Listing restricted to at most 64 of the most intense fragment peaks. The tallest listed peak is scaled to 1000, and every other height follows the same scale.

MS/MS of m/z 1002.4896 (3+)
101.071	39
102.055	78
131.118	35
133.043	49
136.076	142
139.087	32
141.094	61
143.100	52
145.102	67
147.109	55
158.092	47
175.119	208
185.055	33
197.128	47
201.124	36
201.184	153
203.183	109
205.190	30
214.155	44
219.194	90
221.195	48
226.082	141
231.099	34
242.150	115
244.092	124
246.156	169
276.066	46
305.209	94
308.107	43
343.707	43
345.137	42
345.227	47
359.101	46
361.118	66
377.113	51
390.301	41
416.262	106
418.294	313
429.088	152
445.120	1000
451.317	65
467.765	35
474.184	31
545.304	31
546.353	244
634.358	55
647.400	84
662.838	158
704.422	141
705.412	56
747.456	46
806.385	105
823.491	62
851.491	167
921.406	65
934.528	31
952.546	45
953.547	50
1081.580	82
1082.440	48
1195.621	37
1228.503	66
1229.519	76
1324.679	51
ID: [iTRAQ8plex]-LQTGFTENEVLQIFC[Carbamidomethyl]DTC[Carbamidomethyl]EAVAR
Confidence in the match: 99%
PTMs: an iTRAQ 8-plex tag on the N-terminus, carbamidomethylation on C15 and carbamidomethylation on C18; Elemental formula: C122[13C]7H205N34[15N]O43S2; Mass error: -3.6 ppm; Neutral mass: 3004.447 Da
Fragment matches:
101.071	39 = immonium Q
102.055	78 = immonium E
131.118	35 = ?
133.043	49 = immonium C(cam)
136.076	142 = ?
139.087	32 = ?
141.094	61 = ?
143.100	52 = ?
145.102	67 = ?
147.109	55 = ?
158.092	47 = y1-NH3
175.119	208 = y1
185.055	33 = ?
197.128	47 = ?
201.124	36 = ?
201.184	153 = ?
203.183	109 = ?
205.190	30 = ?
214.155	44 = ?
219.194	90 = ?
221.195	48 = ?
226.082	141 = ?
231.099	34 = ?
242.150	115 = internal-AVA
244.092	124 = ?
246.156	169 = y2
276.066	46 = ?
305.209	94 = cleaved tag
308.107	43 = ?
343.707	43 = ?
345.137	42 = internal-TEN
345.227	47 = y3
359.101	46 = internal-C[Carbamidomethyl]DT-H2O
361.118	66 = internal-C[Carbamidomethyl]EA
377.113	51 = internal-C[Carbamidomethyl]DT
390.301	41 = a1
416.262	106 = y4
418.294	313 = b1
429.088	152 = ?
445.120	1000 = ?
451.317	65 = ?
467.765	35 = ?
474.184	31 = internal-TENE
545.304	31 = y5
546.353	244 = b2
634.358	55 = ?
647.400	84 = b3
662.838	158 = ?
704.422	141 = b4
705.412	56 = ?
747.456	46 = ?
806.385	105 = y7
823.491	62 = a5
851.491	167 = b5
921.406	65 = y8
934.528	31 = b6-H2O
952.546	45 = b6
953.547	50 = b6 iso1
1081.580	82 = b7
1082.440	48 = ?
1195.621	37 = b8
1228.503	66 = y10
1229.519	76 = y10 iso1
1324.679	51 = b9

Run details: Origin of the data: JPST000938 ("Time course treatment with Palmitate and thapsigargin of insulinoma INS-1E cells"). The sample derives from Rattus rattus. Sample details: material: INS-1E insulinoma cells; strain: INS-1E. The digest was prepared with trypsin. MS/MS on LTQ Orbitrap Velos, fragmentation by HCD.